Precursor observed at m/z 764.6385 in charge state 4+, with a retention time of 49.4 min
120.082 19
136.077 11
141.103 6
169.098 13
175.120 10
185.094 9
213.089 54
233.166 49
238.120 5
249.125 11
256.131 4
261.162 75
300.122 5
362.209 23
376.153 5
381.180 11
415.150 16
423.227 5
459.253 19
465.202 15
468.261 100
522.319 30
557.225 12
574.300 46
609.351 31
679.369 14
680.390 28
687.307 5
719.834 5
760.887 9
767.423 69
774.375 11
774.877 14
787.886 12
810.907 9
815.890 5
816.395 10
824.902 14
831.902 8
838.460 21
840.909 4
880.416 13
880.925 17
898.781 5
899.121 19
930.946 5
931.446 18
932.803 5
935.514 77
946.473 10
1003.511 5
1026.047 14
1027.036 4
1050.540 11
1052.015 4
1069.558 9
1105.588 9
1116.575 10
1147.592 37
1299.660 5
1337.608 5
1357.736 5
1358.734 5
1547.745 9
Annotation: y1 +R at 175.120, y4 +PLH at 522.319, y5 +S at 609.351, y6 +A at 680.390, y7 +S at 767.423, y8 +A at 838.460, y9 +P at 935.514, y9²⁺ at 468.261, y10 +D at 1050.540, y11 +P at 1147.592, y11²⁺ at 574.300, y13 +PL at 1357.736, y13²⁺ at 679.369, y20²⁺ at 1026.047, y21²⁺ +S at 1069.558, y27³⁺ at 898.781, b2 +IF at 261.162, b3 +T at 362.209, b20²⁺ at 1003.511, y9-H2O²⁺ at 459.253, b17-H2O²⁺ at 840.909, b21-H2O²⁺ at 1052.015, a2 at 233.166, internal PA-CO at 141.103, internal PA at 169.098, internal SP at 185.094, internal PD at 213.089, internal ASP-H2O at 238.120, internal FT at 249.125, internal ASP at 256.131, internal PDS at 300.122, internal PDPA at 381.180, internal PDSD at 415.150, internal PLPD at 423.227, internal PDSDAA at 557.225, F immonium at 120.082, y13+i at 1358.734
Ranking: {"IFTPDSDAASPALHSTSPLPDPASASPLHR": "98%"}
Formula: C134H207N37O45 | Calculated monoisotopic mass: 3054.5047 Da | Precursor error: +6.6 ppm | Bonds covered: 14 of 29 | Taxon: Homo sapiens | Observed mass: 3054.525 Da | Residues the ladder does not order: I1-F2, P4-A9, P11-S17, P18-L19, P27-H29

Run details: The sample comes from Homo sapiens. The protein sample was treated with trypsin for digestion. Peptides were fragmented with HCD.